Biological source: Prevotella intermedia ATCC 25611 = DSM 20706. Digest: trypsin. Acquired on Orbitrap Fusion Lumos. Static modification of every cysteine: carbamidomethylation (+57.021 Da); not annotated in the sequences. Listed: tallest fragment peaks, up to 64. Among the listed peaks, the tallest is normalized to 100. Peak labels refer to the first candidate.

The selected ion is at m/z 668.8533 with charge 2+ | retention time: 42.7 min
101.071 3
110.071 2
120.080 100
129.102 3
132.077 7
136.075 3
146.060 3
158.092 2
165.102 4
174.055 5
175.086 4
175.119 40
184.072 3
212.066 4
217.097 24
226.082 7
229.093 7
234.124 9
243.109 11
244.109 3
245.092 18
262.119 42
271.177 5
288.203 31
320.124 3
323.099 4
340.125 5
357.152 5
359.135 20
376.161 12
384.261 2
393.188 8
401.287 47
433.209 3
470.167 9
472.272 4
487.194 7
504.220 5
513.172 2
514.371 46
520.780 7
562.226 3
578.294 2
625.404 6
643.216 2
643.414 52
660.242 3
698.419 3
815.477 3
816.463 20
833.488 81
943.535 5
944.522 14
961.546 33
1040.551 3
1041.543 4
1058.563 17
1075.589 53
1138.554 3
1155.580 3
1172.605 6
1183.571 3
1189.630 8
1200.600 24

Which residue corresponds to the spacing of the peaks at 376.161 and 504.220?
The difference is 128.059, which corresponds to glutamine (Q), residue mass 128.059.

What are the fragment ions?
175.119: y1
288.203: y2
401.287: y3
514.371: y4
643.414: y5
833.488: y6
961.546: y7
1075.589: y8
1189.630: y9
262.119: b2
376.161: b3
504.220: b4
158.092: y1-NH3
271.177: y2-NH3
384.261: y3-NH3
625.404: y5-H2O
815.477: y6-H2O
816.463: y6-NH3
943.535: y7-H2O
944.522: y7-NH3
472.272: y7-H2O 2+
1058.563: y8-NH3
1172.605: y9-NH3
244.109: b2-H2O
245.092: b2-NH3
359.135: b3-NH3
487.194: b4-NH3
234.124: a2
229.093: int(NN)
243.109: int(NQ)
320.124: int(W(+3.99)E)
357.152: int(NNQ)
433.209: int(W(+3.99)EI)
562.226: int(NQW(+3.99)E)
101.071: immonium Q
120.080: immonium F

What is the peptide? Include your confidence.
FNNQW(+3.99)EIIIR
Est. probability: 90%

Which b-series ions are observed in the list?
b2, b3 and b4.

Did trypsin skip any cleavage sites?
No.

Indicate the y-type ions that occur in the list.
y1, y2, y3, y4, y5, y6, y7, y8 and y9.